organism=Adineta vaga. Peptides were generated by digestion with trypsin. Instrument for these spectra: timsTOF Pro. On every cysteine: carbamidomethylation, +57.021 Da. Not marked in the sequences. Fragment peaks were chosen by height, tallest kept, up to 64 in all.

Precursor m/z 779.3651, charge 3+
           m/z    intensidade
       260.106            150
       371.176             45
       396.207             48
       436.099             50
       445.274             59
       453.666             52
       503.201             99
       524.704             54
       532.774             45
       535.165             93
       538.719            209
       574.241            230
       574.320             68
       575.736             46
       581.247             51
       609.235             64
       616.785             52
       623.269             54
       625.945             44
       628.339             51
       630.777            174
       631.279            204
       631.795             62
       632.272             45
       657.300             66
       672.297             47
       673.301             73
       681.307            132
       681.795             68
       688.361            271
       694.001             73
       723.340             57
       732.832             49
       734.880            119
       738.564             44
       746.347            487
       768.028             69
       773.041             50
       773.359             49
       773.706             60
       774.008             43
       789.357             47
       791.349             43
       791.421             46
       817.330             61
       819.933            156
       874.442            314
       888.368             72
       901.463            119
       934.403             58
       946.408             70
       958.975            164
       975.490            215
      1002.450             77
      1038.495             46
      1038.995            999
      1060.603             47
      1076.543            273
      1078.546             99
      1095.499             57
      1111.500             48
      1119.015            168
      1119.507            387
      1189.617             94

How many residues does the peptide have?
It has 20 residues.

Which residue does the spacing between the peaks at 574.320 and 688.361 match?
A gap of 114.041 fits asparagine (N), residue mass 114.043.

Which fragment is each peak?
445.274 (y4+); 574.320 (y5+); 688.361 (y6+); 874.442 (y7+); 975.490 (y8+); 1076.543 (y9+); 1189.617 (y10+); 734.880 (y13++); 791.421 (y14++); 819.933 (y15++); 901.463 (y16++); 958.975 (y17++); 1038.995 (y18++); 1119.015 (y19++); 746.347 (y19+++); 260.106 (b2+); 535.165 (b4+); 503.201 (b8++); 538.719 (b9++); 574.241 (b10++); 630.777 (b11++); 681.307 (b12++); 946.408 (b16++); 1095.499 (b19++); 672.297 (b12-H2O++); 773.359 (prec-H2O+++); 436.099 (CCD internal); 631.279 (b11++ isotope)

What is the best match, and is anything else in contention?
VCCDYGLHAAITTWNEQVAK [99%]